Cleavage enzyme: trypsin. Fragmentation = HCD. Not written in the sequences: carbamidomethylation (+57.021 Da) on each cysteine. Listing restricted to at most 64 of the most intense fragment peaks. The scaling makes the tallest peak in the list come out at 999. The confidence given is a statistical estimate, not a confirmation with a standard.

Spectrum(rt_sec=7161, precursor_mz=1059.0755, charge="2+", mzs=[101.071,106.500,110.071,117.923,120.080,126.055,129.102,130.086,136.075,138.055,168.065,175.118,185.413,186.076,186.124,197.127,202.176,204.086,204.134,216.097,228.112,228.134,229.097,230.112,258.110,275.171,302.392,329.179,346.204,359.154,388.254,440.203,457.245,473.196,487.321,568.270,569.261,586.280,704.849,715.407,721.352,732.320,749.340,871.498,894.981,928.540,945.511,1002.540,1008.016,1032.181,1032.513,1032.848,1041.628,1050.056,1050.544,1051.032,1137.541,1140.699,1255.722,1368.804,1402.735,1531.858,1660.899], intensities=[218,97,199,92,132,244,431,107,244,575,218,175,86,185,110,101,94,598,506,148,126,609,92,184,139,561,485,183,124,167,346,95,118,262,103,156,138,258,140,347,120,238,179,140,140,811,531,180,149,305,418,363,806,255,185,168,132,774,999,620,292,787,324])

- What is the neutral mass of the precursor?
  Using (m/z − 1.00728) × 2, the mass is 2116.136 Da.

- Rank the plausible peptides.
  {"INTQEYLDVLGRPMVLAGK": "99%"}

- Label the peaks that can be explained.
  immonium Q at 101.071, y1-H2O+ at 129.102, y1-NH3+ at 130.086, immonium Y at 136.075, y2-H2O+ at 186.124, y2+ at 204.134, internal NT at 216.097, b2+ at 228.134, internal PM at 229.097, internal TQ at 230.112, internal QE at 258.110, y3+ at 275.171, b3+ at 329.179, internal TQE at 359.154, y4+ at 388.254, b4-NH3+ at 440.203, b4+ at 457.245, internal NTQE at 473.196, y5+ at 487.321, b5-H2O+ at 568.270, b5-NH3+ at 569.261, b5+ at 586.280, y7+ at 715.407, a6+ at 721.352, b6-NH3+ at 732.320, b6+ at 749.340, y8+ at 871.498, y16++ at 894.981, y9+ at 928.540, y17++ at 945.511, y18++ at 1002.540, y10+ at 1041.628, precursor-H2O++ at 1050.056, precursor-NH3++ at 1050.544, precursor-NH3++ M+1 at 1051.032, y11+ at 1140.699, y12+ at 1255.722, y13+ at 1368.804, b12+ at 1402.735, y14+ at 1531.858, y15+ at 1660.899

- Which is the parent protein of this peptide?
  Voltage-dependent calcium channel subunit alpha-2/delta-2 (Cacna2d2, Q6PHS9, Mus musculus), residues 463 to 481 (shared; other genes: 1).

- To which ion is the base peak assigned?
  Peak m/z 1255.722 -> y12+: the last 12 residues (DVLGRPMVLAGK), charge 1+.

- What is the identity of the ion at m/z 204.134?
  Peak m/z 204.134 -> y2+: the last 2 residues (GK), charge 1+.

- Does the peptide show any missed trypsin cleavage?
  No missed sites.